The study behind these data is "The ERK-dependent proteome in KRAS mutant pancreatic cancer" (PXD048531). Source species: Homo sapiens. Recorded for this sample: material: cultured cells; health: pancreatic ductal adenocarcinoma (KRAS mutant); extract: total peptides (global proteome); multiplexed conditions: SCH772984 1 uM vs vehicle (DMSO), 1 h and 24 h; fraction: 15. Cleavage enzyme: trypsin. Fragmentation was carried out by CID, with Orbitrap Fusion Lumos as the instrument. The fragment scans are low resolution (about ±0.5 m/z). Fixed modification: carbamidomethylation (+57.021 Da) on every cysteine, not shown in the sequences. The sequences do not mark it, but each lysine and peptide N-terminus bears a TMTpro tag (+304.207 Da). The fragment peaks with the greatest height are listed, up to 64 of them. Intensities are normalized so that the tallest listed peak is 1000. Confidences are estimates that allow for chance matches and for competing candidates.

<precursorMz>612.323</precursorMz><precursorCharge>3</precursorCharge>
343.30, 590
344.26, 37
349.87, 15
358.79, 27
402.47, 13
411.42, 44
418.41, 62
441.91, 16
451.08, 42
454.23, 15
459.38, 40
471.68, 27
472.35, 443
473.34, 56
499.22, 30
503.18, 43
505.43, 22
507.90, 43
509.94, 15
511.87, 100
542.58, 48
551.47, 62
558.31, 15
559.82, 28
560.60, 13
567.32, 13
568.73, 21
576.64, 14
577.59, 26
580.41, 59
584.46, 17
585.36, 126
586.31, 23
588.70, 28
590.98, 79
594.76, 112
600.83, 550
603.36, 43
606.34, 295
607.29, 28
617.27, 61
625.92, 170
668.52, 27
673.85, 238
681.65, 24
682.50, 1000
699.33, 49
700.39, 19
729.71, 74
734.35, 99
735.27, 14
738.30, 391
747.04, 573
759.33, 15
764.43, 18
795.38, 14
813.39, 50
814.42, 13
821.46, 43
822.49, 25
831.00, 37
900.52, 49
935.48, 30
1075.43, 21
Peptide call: LSTQSNSNNIEPAR, confident, 99%
PTMs: only the fixed ones
Monoisotopic mass: 1833.9505 Da
Cleavages seen: 11 of 13
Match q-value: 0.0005
Measured neutral mass: 1833.947 Da
Identified fragments:
y3 343.30
b1 418.41
y4 472.35
y4 13C 473.34
b2 505.43
y9(2+) 507.90
b7(2+) 511.87
y10(2+) 551.47
y5 585.36
y5 13C 586.31
b9(2+) 625.92
b10-H2O(2+) or b10-NH3(2+) 673.85
b10(2+) 682.50
y6 699.33
y6 13C 700.39
b4 734.35
b4 13C 735.27
b11-H2O(2+) 738.30
b11(2+) 747.04
y7 813.39
y7 13C 814.42
b5 821.46
b5 13C 822.49
b13(2+) 831.00
y8 900.52
b6 935.48